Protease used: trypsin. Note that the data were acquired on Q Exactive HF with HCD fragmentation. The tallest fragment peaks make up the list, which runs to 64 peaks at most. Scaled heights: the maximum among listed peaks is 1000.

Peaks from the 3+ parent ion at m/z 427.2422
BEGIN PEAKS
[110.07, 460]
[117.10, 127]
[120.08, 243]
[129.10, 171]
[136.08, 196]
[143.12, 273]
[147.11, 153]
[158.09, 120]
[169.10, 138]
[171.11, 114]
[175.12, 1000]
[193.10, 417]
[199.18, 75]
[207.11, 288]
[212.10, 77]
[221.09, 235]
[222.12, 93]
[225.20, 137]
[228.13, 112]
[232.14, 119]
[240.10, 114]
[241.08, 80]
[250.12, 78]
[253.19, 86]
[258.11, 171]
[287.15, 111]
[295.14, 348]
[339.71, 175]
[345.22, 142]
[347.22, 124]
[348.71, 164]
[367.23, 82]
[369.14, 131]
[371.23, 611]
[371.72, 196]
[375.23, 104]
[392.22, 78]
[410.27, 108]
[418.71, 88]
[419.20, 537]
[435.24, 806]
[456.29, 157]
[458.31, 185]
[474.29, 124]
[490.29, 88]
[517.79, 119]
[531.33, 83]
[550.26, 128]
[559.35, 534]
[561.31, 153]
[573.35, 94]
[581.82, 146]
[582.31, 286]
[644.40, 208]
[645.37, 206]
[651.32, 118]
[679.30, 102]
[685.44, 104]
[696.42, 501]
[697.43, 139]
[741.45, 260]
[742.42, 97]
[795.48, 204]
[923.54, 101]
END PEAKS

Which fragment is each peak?
y1+ (175.12) | y2+ (232.14) | y3+ (345.22) | y4+ (458.31) | y5+ (559.35) | y6+ (696.42) | y6++ (348.71) | y7+ (795.48) | y8+ (923.54) | b2+ (228.13) | y1-NH3+ (158.09) | y6-H2O++ (339.71) | y9-H2O++ (517.79) | y10-H2O++ (581.82) | y10-NH3++ (582.31) | immonium H (110.07)

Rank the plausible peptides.
VQEQVHTLLGR (confidence 99%)

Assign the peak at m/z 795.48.
The peak at m/z 795.48 is y7+: the last 7 residues (VHTLLGR), charge 1+.

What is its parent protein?
Cytoskeleton associated protein 4 (CKAP4, F1ME65), residues 496 to 506.

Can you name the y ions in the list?
y1, y2, y3, y4, y5, y6, y7 and y8.

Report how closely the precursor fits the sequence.
Referenced to the computed m/z of 427.2421, the error is +0.3 ppm.